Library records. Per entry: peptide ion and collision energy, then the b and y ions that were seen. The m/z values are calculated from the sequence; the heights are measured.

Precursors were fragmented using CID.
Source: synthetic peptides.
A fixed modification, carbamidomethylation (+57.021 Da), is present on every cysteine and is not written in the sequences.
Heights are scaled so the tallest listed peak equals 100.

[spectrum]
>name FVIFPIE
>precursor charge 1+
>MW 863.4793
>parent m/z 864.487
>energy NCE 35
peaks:
247.144 [2] "b2",
261.145 [2] "y2",
358.197 [100] "y3",
360.228 [12] "b3",
505.266 [54] "y4",
507.297 [18] "b4",
604.349 [9] "b5",
618.350 [13] "y5",
717.418 [36] "y6"

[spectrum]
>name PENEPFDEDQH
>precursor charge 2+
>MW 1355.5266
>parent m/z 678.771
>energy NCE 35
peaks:
227.103 [7] "b2",
284.135 [4] "y2",
341.146 [12] "b3",
399.162 [5] "y3",
444.180 [3] "y7++",
470.188 [37] "b4",
528.205 [17] "y4",
565.723 [3] "y9++",
567.241 [3] "b5",
630.244 [8] "y10++",
643.232 [16] "y5",
714.309 [5] "b6",
790.300 [5] "y6",
829.336 [20] "b7",
887.353 [100] "y7",
958.379 [4] "b8",
1016.396 [6] "y8",
1073.406 [22] "b9",
1130.438 [24] "y9",
1201.464 [7] "b10",
1259.481 [2] "y10"

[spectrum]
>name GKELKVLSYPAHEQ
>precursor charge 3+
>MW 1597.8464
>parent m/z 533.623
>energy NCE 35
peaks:
186.124 [9] "b2",
242.611 [3] "y4++",
276.119 [7] "y2",
291.138 [23] "y5++",
315.166 [7] "b3",
372.669 [7] "y6++",
384.753 [11] "b7++",
413.178 [6] "y3",
416.185 [3] "y7++",
428.250 [26] "b4",
472.727 [9] "y8++",
484.215 [14] "y4",
509.800 [30] "b9++",
522.261 [54] "y9++",
556.345 [10] "b5",
558.327 [3] "b10++",
581.268 [94] "y5",
586.309 [11] "y10++",
593.845 [6] "b11++",
642.851 [30] "y11++",
655.414 [14] "b6",
662.375 [37] "b12++",
707.372 [100] "y12++",
726.896 [71] "b13++",
744.331 [21] "y6",
768.498 [9] "b7",
771.420 [1] "y13++",
831.363 [29] "y7",
855.530 [7] "b8",
944.447 [7] "y8",
1018.593 [9] "b9",
1043.516 [3] "y9"

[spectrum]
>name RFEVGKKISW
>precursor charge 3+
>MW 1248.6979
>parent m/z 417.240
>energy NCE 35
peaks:
205.097 [44] "y1",
217.113 [9] "b3++",
267.158 [1] "y4++",
292.129 [19] "y2",
295.158 [2] "b5++",
304.177 [10] "b2",
331.205 [9] "y5++",
359.716 [19] "y6++",
405.213 [29] "y3",
409.250 [100] "y7++",
423.253 [10] "b7++",
433.219 [74] "b3",
473.771 [1] "y8++",
479.795 [41] "b8++",
523.311 [70] "b9++",
532.288 [81] "b4",
533.308 [43] "y4",
547.306 [4] "y9++",
589.309 [12] "b5",
661.403 [5] "y5",
717.404 [9] "b6",
718.425 [14] "y6",
845.499 [1] "b7"

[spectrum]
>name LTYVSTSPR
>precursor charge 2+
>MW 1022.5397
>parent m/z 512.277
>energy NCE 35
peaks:
175.119 [3] "y1",
215.139 [20] "b2",
272.172 [11] "y2",
359.204 [21] "y3",
378.202 [12] "b3",
405.211 [28] "y7++",
455.735 [5] "y8++",
460.251 [27] "y4",
477.271 [37] "b4",
547.283 [100] "y5",
564.303 [9] "b5",
646.352 [43] "y6",
665.350 [6] "b6",
752.383 [3] "b7",
809.415 [87] "y7",
910.463 [5] "y8"

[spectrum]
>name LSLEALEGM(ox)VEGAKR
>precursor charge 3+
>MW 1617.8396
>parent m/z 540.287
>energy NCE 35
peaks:
201.123 [10] "b2",
314.207 [2] "b3",
330.195 [2] "y6++",
403.713 [2] "y7++",
432.224 [21] "y8++",
443.250 [8] "b4",
496.745 [21] "y9++",
514.287 [6] "b5",
553.287 [25] "y10++",
588.806 [73] "y11++",
627.371 [3] "b6",
653.327 [79] "y12++",
709.869 [100] "y13++",
753.385 [71] "y14++",
756.414 [3] "b7"

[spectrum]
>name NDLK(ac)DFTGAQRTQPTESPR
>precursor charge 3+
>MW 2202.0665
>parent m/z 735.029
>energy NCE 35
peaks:
230.077 [2] "b2",
257.137 [2] "b4++",
343.161 [20] "b3",
359.204 [5] "y3",
388.185 [1] "b6++",
438.709 [3] "b7++",
458.230 [2] "y8++",
488.246 [2] "y4",
502.738 [2] "b9++",
513.267 [14] "b4",
536.281 [9] "y9++",
589.294 [5] "y5",
600.310 [10] "y10++",
628.294 [9] "b5",
635.829 [13] "y11++",
644.818 [8] "b11++",
664.339 [30] "y12++",
686.347 [50] "y6",
695.341 [8] "b12++",
714.863 [29] "y13++",
759.371 [27] "b13++",
775.362 [4] "b6",
788.397 [28] "y14++",
814.405 [5] "y7",
845.911 [100] "y15++",
858.421 [5] "b15++",
876.410 [6] "b7",
915.453 [9] "y8",
922.942 [4] "b16++",
930.964 [95] "y16++",
933.431 [1] "b8",
966.458 [1] "b17++",
987.506 [31] "y17++",
1004.468 [2] "b9",
1014.985 [2] "b18++",
1045.019 [2] "y18++",
1132.527 [3] "b10",
1199.613 [2] "y10"

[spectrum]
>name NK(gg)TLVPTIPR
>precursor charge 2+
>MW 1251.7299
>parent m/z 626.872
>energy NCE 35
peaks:
272.172 [12] "y2",
357.188 [17] "b2",
385.256 [1] "y3",
458.236 [10] "b3",
486.303 [2] "y4",
569.851 [15] "y9++",
571.320 [8] "b4",
583.356 [100] "y5",
670.388 [58] "b5",
682.425 [16] "y6",
767.441 [1] "b6",
795.509 [13] "y7",
896.556 [29] "y8",
981.573 [13] "b8"